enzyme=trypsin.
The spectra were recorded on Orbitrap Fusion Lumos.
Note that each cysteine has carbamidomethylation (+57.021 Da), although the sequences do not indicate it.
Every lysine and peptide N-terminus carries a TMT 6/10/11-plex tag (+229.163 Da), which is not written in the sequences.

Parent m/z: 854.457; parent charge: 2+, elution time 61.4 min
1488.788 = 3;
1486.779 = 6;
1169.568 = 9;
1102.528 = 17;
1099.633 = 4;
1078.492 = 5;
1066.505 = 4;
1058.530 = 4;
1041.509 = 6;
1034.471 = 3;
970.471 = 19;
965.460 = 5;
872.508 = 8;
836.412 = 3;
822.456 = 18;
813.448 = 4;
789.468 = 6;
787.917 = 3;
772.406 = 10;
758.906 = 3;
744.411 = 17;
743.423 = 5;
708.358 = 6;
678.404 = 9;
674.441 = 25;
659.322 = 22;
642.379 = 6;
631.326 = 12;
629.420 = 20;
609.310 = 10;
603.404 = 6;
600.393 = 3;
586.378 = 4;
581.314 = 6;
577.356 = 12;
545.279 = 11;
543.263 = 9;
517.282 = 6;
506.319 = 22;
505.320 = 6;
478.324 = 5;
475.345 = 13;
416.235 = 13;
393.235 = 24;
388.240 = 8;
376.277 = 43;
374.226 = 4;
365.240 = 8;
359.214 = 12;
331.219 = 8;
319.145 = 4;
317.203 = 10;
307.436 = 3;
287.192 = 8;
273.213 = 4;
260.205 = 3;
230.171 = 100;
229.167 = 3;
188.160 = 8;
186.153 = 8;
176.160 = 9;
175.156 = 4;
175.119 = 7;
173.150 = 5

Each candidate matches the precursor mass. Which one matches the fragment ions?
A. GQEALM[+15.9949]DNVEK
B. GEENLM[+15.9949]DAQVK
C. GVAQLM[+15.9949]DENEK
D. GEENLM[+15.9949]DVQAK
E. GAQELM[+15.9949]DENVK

It is B, GEENLM[+15.9949]DAQVK.

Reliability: very strong
Peak labels: {"tag ion": 230.171, "y1": 376.277, "y4": 674.441, "b4": 659.322, "b7-CH4SO": 970.471, "p-CH4SO++": 822.456, "a5": 744.411, "y2": 475.345, "b2": 416.235, "a4": 631.326, "b3": 545.279, "b5": 772.406, "b9-CH4SO": 1169.568, "b1": 287.192, "a2": 388.240, "y6-CH4SO": 872.508, "b8-CH4SO": 1041.509, "y5": 789.468, "y3": 603.404, "a3": 517.282, "y3-NH3": 586.378, "y8-CH4SO": 1099.633, "b7": 1034.471}
Further peaks fit a co-eluting peptide: EWYQETHEK/2 at m/z 854.44, with y2 505.320, y3 642.379, b3 708.358, y4 743.423, b4 836.412, b5 965.460, b6 1066.505